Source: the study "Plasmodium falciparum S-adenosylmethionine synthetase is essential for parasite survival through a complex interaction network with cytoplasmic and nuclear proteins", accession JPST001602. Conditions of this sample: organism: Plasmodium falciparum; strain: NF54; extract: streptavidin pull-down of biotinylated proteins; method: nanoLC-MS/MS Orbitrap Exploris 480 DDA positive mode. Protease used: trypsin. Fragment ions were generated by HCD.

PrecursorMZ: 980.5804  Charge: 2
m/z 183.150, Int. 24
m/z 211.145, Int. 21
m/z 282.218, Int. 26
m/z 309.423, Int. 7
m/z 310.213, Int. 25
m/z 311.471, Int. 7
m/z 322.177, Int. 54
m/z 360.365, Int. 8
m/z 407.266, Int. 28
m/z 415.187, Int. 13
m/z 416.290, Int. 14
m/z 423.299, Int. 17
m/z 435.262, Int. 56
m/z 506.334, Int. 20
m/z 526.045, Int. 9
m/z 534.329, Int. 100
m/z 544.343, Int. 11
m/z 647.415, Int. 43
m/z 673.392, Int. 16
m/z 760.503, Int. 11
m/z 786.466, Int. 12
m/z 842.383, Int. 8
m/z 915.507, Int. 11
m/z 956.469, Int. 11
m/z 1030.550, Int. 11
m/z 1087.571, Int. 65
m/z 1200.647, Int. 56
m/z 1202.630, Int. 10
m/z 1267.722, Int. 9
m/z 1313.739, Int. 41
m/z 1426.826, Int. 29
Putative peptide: [Gln->pyro-Glu]-QIPLVLIIGDEIEQGIVK
Posterior probability: 90%
Formula: C91H154N20O27
Mass error: +8.7 ppm
Bonds covered: 12 of 17
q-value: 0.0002
Measured neutral mass: 1959.146 Da
Annotation: 416.290 is y4 | 544.343 is y5 | 673.392 is y6 | 786.466 is y7 | 915.507 is y8 | 1030.550 is y9 | 1087.571 is y10 | 1200.647 is y11 | 1313.739 is y12 | 1426.826 is y13 | 322.177 is b3 | 435.262 is b4 | 534.329 is b5 | 647.415 is b6 | 760.503 is b7 | 407.266 is a4 | 506.334 is a5 | 183.150 is int IP-CO | 211.145 is int IP | 310.213 is int PLV | 423.299 is int IPLV